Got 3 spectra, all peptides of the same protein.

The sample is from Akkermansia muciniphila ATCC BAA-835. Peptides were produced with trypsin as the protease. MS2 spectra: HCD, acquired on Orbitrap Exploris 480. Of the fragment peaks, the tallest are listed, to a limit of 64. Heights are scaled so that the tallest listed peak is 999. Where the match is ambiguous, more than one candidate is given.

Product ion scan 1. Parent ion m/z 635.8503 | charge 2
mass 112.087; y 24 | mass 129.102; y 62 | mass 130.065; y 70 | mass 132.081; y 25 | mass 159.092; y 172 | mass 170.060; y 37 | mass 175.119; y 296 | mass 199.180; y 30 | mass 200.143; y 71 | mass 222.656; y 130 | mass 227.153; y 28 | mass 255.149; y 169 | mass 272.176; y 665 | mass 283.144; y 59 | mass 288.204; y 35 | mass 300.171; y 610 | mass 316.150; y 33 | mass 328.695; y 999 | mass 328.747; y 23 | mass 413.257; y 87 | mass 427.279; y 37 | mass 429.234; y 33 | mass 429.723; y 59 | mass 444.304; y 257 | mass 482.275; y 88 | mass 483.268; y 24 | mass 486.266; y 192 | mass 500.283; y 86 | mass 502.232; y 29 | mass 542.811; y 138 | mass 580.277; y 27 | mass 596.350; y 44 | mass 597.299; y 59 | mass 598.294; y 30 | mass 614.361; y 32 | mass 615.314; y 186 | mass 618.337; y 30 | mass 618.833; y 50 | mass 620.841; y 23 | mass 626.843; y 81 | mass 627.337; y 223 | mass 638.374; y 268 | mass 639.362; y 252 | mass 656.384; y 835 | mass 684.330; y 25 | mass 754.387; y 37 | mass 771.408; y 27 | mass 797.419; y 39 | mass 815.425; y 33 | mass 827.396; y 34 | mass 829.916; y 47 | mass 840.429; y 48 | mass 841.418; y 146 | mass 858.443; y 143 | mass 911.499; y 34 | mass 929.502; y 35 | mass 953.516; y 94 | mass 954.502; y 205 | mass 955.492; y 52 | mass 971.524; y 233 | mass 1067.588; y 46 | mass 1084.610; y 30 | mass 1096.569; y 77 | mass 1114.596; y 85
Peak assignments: 175.119 is y1, 444.304 is y3, 656.384 is y5, 328.695 is y5(2+), 771.408 is y6, 858.443 is y7, 429.723 is y7(2+), 971.524 is y8, 486.266 is y8(2+), 1084.610 is y9, 542.811 is y9(2+), 300.171 is b2, 413.257 is b3, 500.283 is b4, 615.314 is b5, 827.396 is b7, 1096.569 is b9, 427.279 is y3-17, 638.374 is y5-18, 639.362 is y5-17, 754.387 is y6-17, 840.429 is y7-18, 841.418 is y7-17, 953.516 is y8-18, 954.502 is y8-17, 1067.588 is y9-17, 482.275 is b4-18, 597.299 is b5-18, 272.176 is a2, 626.843 is p-18(2+), 627.337 is p-17(2+), 316.150 is ISD internal, 429.234 is LISD internal, 112.087 is imm. R-17, 159.092 is imm. W
Peptide call: WLISDPDLRR
Certainty: confident, 99%

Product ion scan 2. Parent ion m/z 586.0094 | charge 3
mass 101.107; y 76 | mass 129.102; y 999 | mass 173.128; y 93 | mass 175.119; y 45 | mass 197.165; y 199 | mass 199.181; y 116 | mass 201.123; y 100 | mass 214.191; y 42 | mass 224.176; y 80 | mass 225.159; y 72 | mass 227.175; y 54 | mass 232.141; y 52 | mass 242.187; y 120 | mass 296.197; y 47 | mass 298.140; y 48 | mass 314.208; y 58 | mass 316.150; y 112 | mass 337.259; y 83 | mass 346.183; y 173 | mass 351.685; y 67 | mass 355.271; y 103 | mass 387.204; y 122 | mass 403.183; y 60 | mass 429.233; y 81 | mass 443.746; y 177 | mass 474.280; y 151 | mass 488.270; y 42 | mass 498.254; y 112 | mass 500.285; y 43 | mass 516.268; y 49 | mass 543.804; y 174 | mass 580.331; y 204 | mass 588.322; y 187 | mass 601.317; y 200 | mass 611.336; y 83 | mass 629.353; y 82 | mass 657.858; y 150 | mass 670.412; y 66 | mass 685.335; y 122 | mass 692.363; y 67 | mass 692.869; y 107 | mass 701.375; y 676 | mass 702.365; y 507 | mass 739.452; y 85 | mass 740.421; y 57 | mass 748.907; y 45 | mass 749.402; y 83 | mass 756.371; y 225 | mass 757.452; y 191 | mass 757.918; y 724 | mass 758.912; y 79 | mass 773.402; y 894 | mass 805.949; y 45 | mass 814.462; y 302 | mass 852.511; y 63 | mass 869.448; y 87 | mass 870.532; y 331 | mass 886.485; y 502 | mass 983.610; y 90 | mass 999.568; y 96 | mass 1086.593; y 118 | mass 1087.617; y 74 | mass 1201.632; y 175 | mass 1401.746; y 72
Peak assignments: 175.119 is y1, 232.141 is y2, 346.183 is y3, 474.280 is y4, 588.322 is y5, 702.365 is y6, 351.685 is y6(2+), 773.402 is y7, 387.204 is y7(2+), 886.485 is y8, 443.746 is y8(2+), 999.568 is y9, 500.285 is y9(2+), 1086.593 is y10, 543.804 is y10(2+), 1201.632 is y11, 601.317 is y11(2+), 657.858 is y12(2+), 1401.746 is y13, 701.375 is y13(2+), 757.918 is y14(2+), 814.462 is y15(2+), 242.187 is b2, 355.271 is b3, 670.412 is b6, 757.452 is b7, 870.532 is b8, 983.610 is b9, 685.335 is y6-17, 756.371 is y7-17, 869.448 is y8-17, 692.363 is y13-18(2+), 692.869 is y13-17(2+), 748.907 is y14-18(2+), 749.402 is y14-17(2+), 805.949 is y15-17(2+), 224.176 is b2-18, 225.159 is b2-17, 337.259 is b3-18, 740.421 is b7-17, 852.511 is b8-18, 101.107 is a1, 214.191 is a2, 580.331 is p-17(3+), 173.128 is IS-28 internal, 199.181 is LI-28 internal, 201.123 is IS internal, 227.175 is LI internal, 296.197 is LIS-18 internal, 298.140 is SLD-18 internal, 314.208 is LIS internal, 316.150 is SLD internal, 403.183 is SLDS internal, 429.233 is ISLD internal
Peptide call: KLISLDSLLANNKNGR
Certainty: confident, 99%

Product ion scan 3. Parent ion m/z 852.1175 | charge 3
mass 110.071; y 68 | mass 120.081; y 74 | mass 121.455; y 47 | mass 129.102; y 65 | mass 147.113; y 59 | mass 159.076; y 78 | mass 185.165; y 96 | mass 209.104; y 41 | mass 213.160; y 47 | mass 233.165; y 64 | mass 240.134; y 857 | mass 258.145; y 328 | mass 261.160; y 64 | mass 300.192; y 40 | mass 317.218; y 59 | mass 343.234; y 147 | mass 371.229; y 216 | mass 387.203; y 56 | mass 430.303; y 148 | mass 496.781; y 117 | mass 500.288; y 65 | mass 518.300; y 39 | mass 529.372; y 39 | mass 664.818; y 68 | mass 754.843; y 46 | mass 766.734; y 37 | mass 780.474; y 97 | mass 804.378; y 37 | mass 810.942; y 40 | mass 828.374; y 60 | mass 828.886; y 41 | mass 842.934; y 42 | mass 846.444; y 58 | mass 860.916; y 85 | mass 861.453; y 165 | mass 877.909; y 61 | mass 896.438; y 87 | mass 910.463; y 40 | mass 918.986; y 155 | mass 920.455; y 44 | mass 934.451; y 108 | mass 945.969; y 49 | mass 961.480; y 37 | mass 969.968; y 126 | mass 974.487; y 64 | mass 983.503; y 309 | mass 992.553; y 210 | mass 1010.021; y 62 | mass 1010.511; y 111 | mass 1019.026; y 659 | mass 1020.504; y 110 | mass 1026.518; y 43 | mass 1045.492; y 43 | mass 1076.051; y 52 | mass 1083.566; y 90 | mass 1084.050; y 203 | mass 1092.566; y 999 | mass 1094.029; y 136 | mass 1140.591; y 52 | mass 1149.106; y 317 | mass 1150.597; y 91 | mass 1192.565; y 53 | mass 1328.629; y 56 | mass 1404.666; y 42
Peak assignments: 147.113 is y1, 317.218 is y3, 430.303 is y4, 529.372 is y5, 780.474 is y7, 992.553 is y9, 496.781 is y9(2+), 810.942 is y15(2+), 918.986 is y17(2+), 983.503 is y18(2+), 1019.026 is y19(2+), 1092.566 is y20(2+), 1149.106 is y21(2+), 159.076 is b2, 258.145 is b3, 371.229 is b4, 518.300 is b5, 934.451 is b9, 129.102 is y1-18, 300.192 is y3-17, 910.463 is y17-17(2+), 1010.021 is y19-18(2+), 1010.511 is y19-17(2+), 1084.050 is y20-17(2+), 1140.591 is y21-17(2+), 240.134 is b3-18, 500.288 is b5-18, 343.234 is a4, 846.444 is p-17(3+), 185.165 is VI-28 internal, 213.160 is VI internal, 233.165 is IF-28 internal, 261.160 is IF internal, 110.071 is imm. H, 120.081 is imm. F
Peptide call: ASVIFAEDTSRLNGTPDNHVLAVK
Certainty: confident, 99%

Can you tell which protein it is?
Verru_Chthon cassette protein A (Amuc_0172, B2ULX2).

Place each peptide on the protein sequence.
WLISDPDLRR (137-146), KLISLDSLLANNKNGR (281-296), ASVIFAEDTSRLNGTPDNHVLAVK (640-663).

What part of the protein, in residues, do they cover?
Out of 1299 residues, 50; that is 4%.